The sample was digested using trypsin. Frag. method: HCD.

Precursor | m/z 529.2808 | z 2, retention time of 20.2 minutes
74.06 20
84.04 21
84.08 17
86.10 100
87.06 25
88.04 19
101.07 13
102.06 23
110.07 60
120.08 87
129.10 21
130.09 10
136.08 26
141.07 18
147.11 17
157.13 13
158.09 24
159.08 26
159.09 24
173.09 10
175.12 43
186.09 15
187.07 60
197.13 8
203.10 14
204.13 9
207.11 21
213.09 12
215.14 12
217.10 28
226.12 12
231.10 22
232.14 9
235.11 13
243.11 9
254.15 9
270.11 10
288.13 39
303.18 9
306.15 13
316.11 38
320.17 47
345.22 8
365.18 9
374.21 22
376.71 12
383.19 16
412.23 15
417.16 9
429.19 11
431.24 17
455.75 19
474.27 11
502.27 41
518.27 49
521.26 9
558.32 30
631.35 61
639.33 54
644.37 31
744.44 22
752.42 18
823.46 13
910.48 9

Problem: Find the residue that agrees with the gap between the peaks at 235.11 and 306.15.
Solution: gap=71.04; residue=alanine (A); residue mass=71.04

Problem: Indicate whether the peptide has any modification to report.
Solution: Nope.

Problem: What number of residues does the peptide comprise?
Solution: 9 amino acid residues.

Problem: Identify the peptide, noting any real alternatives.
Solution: FSALHQAQR
Confidence: 99%

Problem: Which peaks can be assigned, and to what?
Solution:
- immonium L/I, 86.10
- immonium F, 120.08
- immonium H, 110.07
- y5, 639.33
- y5++, 320.17
- y1, 175.12
- y4, 502.27
- b3-H2O, 288.13
- b2-H2O, 217.10
- internal-SA, 159.08
- y1-NH3, 158.09
- y3, 374.21
- a2, 207.11
- immonium Q-NH3, 84.04
- y8++, 455.75
- internal-SA-H2O, 141.07
- y6, 752.42
- y7++, 412.23
- b3, 306.15
- immonium Q, 101.07
- y7, 823.46
- b2, 235.11
- y6++, 376.71
- y8, 910.48
- y2, 303.18

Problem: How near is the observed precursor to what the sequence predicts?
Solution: From the calculated m/z, 529.2805, an error of +0.5 ppm follows.

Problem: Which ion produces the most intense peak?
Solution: It is immonium L/I at m/z 86.10: the immonium ion of leucine or isoleucine.

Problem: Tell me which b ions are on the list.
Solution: b2 and b3.

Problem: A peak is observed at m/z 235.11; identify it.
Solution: It is b2 at m/z 235.11: the first 2 residues (FS), charge 1+.